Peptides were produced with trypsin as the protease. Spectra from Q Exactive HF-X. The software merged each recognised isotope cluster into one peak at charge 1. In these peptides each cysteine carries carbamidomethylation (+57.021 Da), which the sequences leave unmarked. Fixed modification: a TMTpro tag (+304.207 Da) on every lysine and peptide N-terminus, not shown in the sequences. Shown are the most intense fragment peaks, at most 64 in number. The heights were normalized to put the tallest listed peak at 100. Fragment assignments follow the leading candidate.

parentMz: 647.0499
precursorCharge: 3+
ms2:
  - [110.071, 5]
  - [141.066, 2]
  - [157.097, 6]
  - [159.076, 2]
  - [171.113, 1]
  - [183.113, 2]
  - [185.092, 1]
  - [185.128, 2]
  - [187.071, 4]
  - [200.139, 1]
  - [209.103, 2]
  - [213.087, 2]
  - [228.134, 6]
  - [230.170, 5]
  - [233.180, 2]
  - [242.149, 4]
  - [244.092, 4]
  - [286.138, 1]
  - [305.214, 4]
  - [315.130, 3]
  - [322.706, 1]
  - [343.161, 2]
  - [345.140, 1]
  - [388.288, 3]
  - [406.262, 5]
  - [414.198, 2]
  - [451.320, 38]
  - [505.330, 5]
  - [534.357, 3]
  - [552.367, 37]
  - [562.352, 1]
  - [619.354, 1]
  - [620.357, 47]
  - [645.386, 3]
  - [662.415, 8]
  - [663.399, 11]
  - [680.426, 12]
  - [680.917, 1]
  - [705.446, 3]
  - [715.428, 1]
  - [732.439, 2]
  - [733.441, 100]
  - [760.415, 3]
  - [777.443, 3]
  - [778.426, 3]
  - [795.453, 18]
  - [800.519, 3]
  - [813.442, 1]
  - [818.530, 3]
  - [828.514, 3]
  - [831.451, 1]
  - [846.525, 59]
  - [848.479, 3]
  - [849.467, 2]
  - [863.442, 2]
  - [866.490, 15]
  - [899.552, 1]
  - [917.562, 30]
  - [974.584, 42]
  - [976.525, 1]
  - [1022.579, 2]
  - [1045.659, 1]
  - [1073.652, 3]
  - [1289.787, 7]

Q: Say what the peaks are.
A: 451.320 y_1 +K, 552.367 y_2 +T, 680.426 y_3 +Q, 795.453 y_4 +D, 866.490 y_5 +A, 1022.579 y_7 +GV, 406.262 b_1 +T, 505.330 b_2 +V, 620.357 b_3 +D, 733.441 b_4 +L, 846.525 b_5 +L, 917.562 b_6 +A, 974.584 b_7 +G, 1073.652 b_8 +V, 534.357 y_2-H2O, 662.415 y_3-H2O, 663.399 y_3-NH3, 777.443 y_4-H2O, 778.426 y_4-NH3, 848.479 y_5-H2O, 849.467 y_5-NH3, 715.428 b_4-H2O, 828.514 b_5-H2O, 899.552 b_6-H2O, 705.446 a_4, 818.530 a_5, 1045.659 a_8, 157.097 int(GV), 159.076 int(AD-CO), 171.113 int(VA), 185.128 int(LA), 187.071 int(AD), 228.134 int(AGV), 242.149 int(LAG), 244.092 int(DQ), 286.138 int(VAD), 315.130 int(ADQ), 343.161 int(GVAD), 345.140 int(DQT), 414.198 int(VADQ), 305.214 intact tag

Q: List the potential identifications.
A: TVDLLAGVADQTK
Confidence: very strong, 99%
Not ruled out: -

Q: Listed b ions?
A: b1, b2, b3, b4, b5, b6, b7 and b8.

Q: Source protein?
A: Calcium-binding mitochondrial carrier protein Aralar1 (SLC25A12, A0A9F2QY69), residues 56 to 68.